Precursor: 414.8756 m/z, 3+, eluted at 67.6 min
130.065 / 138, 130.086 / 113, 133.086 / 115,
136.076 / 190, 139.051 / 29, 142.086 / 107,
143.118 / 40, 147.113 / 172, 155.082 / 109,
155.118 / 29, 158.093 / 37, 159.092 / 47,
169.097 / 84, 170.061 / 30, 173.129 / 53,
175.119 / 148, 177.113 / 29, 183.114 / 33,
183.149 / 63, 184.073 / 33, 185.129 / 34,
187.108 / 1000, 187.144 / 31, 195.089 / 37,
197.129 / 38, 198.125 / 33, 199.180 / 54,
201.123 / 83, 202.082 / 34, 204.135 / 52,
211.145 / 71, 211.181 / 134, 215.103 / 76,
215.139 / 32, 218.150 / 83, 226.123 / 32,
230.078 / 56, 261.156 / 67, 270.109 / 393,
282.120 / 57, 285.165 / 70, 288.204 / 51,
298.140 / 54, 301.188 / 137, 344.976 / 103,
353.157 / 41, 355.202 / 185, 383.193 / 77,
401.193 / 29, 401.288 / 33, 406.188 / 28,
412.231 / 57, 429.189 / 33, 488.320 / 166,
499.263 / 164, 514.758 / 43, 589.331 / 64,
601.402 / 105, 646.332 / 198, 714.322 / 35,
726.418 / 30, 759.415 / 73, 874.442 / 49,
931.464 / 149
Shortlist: {"DVPGDIFSGHAK": "very high"}
Mods: none
Elemental formula: C55H83N15O18
Theoretical neutral mass: 1241.6041 Da
Mass error: +0.7 ppm
Intensity explained: 51%
Bond coverage: 9 of 11
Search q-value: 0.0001
Protein's organism: Bombyx mori
Measured neutral mass: 1241.605 Da
Stretches of unproven order: D1-V2, G9-H10
Labelled peaks:
147.113	y1
218.150	y2
412.231	y4
499.263	y5
646.332	y6
759.415	y7
874.442	y8
931.464	y9
514.758	y10^2
215.103	b2
130.086	y1-NH3
201.123	y2-NH3
187.108	a2
155.082	internal PG
195.089	internal GH
197.129	internal VP
270.109	internal PGD
282.120	internal SGH
353.157	internal SGHA
383.193	internal PGDI
429.189	internal FSGH

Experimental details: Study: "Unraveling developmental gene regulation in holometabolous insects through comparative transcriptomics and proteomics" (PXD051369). Sample origin: Bombyx mori. The sample: material: whole animal; time: egg, freshly laid (white); stage: egg. The protein sample was treated with trypsin for digestion. These are HCD spectra acquired on Orbitrap Exploris 480.